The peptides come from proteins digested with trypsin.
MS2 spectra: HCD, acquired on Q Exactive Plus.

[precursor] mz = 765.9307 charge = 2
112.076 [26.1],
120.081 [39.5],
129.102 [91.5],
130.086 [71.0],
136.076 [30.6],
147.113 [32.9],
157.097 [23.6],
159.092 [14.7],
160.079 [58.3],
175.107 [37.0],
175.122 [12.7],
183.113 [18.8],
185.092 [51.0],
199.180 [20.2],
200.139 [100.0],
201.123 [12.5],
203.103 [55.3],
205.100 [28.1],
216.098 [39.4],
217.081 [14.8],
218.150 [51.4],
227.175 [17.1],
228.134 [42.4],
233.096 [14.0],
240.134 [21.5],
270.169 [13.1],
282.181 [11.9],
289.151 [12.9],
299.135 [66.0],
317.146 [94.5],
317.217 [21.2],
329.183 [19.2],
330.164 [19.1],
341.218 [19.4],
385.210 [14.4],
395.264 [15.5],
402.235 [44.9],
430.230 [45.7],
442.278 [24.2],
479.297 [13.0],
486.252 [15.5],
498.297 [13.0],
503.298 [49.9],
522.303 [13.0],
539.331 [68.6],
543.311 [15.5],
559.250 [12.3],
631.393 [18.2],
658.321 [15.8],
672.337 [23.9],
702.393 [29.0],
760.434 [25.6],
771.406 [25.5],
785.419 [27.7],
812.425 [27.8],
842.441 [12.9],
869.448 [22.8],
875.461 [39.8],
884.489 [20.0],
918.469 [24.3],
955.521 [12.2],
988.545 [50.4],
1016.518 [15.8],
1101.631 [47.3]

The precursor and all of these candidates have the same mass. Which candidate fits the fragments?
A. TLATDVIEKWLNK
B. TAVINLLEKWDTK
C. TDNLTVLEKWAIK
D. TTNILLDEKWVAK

TTNILLDEKWVAK, choice D. In terms of matched b and y ions, the counts are 1 for A, 1 for B, 2 for C and 13 for D.

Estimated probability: 0.99
Interpreted peaks: 129.102 = y1-H2O, 130.086 = y1-NH3, 147.113 = y1, 159.092 = imm W, 175.107 = a2, 185.092 = b2-H2O, 199.180 = internal IL-CO, 200.139 = y2-H2O, 201.123 = y2-NH3, 203.103 = b2, 216.098 = internal TN, 218.150 = y2, 227.175 = internal IL, 228.134 = internal NI, 289.151 = a3, 299.135 = b3-H2O, 317.146 = b3, 317.217 = y3, 329.183 = internal TNI, 341.218 = internal NIL, 402.235 = a4, 430.230 = b4, 486.252 = internal LDEK, 503.298 = y4, 543.311 = b5, 559.250 = internal DEKW, 631.393 = y5, 760.434 = y6, 875.461 = y7, 988.545 = y8, 1101.631 = y9